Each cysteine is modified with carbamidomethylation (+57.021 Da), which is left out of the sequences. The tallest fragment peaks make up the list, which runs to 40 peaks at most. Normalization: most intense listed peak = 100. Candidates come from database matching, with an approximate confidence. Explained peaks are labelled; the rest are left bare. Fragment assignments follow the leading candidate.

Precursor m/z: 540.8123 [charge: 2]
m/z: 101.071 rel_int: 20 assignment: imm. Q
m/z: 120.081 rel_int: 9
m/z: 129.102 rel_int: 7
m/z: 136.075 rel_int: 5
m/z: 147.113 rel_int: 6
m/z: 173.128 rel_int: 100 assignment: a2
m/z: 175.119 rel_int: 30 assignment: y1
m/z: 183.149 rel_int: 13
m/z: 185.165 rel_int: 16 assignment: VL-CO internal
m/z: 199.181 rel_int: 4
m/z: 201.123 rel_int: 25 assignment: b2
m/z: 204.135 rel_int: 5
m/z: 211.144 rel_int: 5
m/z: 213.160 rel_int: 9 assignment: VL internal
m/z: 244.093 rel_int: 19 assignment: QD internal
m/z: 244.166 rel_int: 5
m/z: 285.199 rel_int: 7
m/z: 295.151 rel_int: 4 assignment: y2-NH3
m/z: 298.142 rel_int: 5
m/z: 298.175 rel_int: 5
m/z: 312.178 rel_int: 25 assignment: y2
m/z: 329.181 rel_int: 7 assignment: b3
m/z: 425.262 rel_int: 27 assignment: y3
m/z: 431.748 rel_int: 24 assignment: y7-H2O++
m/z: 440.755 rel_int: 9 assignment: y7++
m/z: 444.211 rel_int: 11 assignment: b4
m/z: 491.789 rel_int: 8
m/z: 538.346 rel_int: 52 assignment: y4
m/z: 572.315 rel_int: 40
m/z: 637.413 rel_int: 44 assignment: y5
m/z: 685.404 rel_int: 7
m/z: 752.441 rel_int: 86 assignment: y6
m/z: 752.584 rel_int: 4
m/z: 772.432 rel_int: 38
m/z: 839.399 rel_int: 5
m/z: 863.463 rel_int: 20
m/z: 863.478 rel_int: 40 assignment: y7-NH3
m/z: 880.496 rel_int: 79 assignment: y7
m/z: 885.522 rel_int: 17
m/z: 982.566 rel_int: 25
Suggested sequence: SLQDVLLHR (0.99)
Modified residues: none; Elemental formula: C47H81N15O14; Theoretical neutral mass: 1079.6087 Da; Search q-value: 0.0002; Observed mass: 1079.610 Da; Order taken from the database: S1-L2

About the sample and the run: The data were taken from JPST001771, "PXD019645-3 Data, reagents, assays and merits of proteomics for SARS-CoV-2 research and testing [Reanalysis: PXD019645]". Sample conditions: material: cells. The digestion used trypsin. Which instrument? Orbitrap Fusion Lumos.